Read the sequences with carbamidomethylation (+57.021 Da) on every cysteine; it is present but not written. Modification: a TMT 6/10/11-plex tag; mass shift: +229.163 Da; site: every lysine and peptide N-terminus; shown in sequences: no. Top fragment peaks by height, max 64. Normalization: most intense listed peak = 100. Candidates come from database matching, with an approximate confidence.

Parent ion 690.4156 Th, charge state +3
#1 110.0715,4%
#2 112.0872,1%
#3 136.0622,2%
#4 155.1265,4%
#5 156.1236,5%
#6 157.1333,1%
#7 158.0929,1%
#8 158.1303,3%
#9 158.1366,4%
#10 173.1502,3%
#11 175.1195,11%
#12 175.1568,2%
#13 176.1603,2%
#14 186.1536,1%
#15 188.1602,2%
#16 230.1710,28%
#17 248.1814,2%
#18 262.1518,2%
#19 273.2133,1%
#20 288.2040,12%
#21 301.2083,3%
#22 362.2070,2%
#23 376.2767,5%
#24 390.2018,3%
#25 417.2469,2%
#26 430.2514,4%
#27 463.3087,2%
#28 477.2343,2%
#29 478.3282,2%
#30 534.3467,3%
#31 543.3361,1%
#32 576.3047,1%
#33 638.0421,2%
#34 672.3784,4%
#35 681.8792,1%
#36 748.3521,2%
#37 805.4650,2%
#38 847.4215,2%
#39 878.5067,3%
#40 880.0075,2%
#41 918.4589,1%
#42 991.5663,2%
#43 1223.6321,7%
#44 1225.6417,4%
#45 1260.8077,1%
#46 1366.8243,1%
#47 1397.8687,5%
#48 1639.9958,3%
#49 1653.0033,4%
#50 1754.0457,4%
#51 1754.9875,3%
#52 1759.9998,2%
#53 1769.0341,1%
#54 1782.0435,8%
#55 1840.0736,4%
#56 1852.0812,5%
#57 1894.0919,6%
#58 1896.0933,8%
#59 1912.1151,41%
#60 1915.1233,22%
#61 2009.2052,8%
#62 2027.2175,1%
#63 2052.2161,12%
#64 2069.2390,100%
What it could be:
  AEIEHKKEELR	secure
Elemental formula: C83[13C]12H160N21[15N]3O26 | Calculated mass: 2068.2249 Da | Precursor error: +0.0 ppm | Matched intensity: 50% | From protein: Conserved oligomeric Golgi complex subunit 1 (COG1, Q8WTW3) | Organism: Homo sapiens | Order taken from the database: K6-E8
Peak assignments: 175.1195 (y1) | 288.2040 (y2) | 417.2469 (y3) | 1260.8077 (y6) | 1397.8687 (y7) | 1639.9958 (y9) | 1769.0341 (y10) | 301.2083 (b1) | 430.2514 (b2) | 543.3361 (b3) | 672.3784 (b4) | 1653.0033 (b8) | 1782.0435 (b9) | 158.0929 (y1-NH3) | 273.2133 (a1) | 1754.0457 (a9) | 2069.2390 (precursor) | 110.0715 (immonium H) | 112.0872 (immonium R-NH3) | 230.1710 (cleaved tag)

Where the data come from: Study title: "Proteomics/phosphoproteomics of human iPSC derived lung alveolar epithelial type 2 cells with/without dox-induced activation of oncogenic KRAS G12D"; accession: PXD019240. The sample under study is from Homo sapiens. Sample details: strain: iPSC line with NKX2-1 GFP and SFTPC tdTomato reporters; material: iPSC-derived alveolar epithelial type 2 cells; genotype: doxycycline-inducible KRAS G12D in AAVS1; extract: whole proteome; tmt mix: doxycycline vs vehicle. Peptides were produced with trypsin as the protease. Acquisition instrument: Q Exactive HF-X. Charge deconvolution was applied to those fragments whose charge was readable.